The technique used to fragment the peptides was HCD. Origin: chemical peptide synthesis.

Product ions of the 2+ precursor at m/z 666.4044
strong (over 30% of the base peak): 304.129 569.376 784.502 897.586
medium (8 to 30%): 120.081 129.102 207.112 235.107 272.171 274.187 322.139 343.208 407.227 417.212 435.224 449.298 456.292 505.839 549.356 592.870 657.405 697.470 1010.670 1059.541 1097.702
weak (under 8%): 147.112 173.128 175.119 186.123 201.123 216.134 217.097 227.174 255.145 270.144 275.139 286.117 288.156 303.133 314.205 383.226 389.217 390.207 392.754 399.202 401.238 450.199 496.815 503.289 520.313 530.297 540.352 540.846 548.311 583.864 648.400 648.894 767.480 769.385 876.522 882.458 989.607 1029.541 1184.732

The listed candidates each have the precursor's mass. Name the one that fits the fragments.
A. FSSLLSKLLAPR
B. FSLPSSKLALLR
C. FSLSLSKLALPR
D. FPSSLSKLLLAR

FSSLLSKLLAPR (A). Series b and y, matched ions: 22 for A, 6 for B, 17 for C and 3 for D.

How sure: 0.99
Matched peaks: 120.081 (imm. F); 173.128 (int. SL-CO); 175.119 (y1); 201.123 (int. SL); 207.112 (a2); 216.134 (int. SK); 217.097 (b2-H2O); 227.174 (int. LL); 235.107 (b2); 255.145 (y2-NH3); 270.144 (int. SSL-H2O); 272.171 (y2); 288.156 (int. SSL); 304.129 (b3-H2O); 314.205 (int. SLL); 322.139 (b3); 343.208 (y3); 392.754 (y7++); 401.238 (int. SSLL); 407.227 (a4); 417.212 (b4-H2O); 435.224 (b4); 449.298 (y8++); 456.292 (y4); 505.839 (y9++); 520.313 (a5); 530.297 (b5-H2O); 540.352 (y10-H2O++); 540.846 (y10-NH3++); 548.311 (b5); 549.356 (y10++); 569.376 (y5); 583.864 (y11-H2O++); 592.870 (y11++); 657.405 (parent-H2O++); 697.470 (y6); 767.480 (y7-NH3); 784.502 (y7); 876.522 (b8); 897.586 (y8); 989.607 (b9); 1010.670 (y9); 1097.702 (y10); 1184.732 (y11)